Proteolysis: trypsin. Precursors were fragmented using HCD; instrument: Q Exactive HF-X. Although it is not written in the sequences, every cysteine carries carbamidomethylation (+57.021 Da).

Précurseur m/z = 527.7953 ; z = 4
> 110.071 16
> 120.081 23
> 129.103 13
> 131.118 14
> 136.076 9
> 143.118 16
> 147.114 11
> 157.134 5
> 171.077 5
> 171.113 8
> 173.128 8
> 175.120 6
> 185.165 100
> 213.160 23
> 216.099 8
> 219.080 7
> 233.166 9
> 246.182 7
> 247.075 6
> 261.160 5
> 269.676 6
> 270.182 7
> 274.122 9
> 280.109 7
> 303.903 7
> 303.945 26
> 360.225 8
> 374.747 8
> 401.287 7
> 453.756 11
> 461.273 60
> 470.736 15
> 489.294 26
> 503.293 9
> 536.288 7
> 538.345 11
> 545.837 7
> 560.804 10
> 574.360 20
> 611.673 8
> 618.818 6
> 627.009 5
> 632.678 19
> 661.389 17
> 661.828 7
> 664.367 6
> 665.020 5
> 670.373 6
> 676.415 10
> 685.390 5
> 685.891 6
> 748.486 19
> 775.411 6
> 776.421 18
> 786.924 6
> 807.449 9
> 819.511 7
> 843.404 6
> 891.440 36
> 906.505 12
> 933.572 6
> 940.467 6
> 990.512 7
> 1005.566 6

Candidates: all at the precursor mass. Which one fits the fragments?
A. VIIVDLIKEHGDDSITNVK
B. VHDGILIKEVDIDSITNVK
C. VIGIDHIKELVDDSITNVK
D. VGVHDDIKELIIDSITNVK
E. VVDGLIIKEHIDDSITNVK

Candidate C, VIGIDHIKELVDDSITNVK. Matched ions (b and y): 11 for A, 10 for B, 15 for C, 8 for D and 9 for E.

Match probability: 99%
Annotation: [(147.114, "y1"), (246.182, "y2"), (360.225, "y3"), (461.273, "y4"), (574.360, "y5"), (661.389, "y6"), (776.421, "y7"), (891.440, "y8"), (990.512, "y9"), (632.678, "y17+++"), (670.373, "y18+++"), (213.160, "b2"), (270.182, "b3"), (1005.566, "b9"), (503.293, "b9++"), (129.103, "y1-H2O"), (185.165, "a2"), (143.118, "int. IG-CO"), (171.113, "int. IG"), (216.099, "int. TN"), (110.071, "imm(H)")]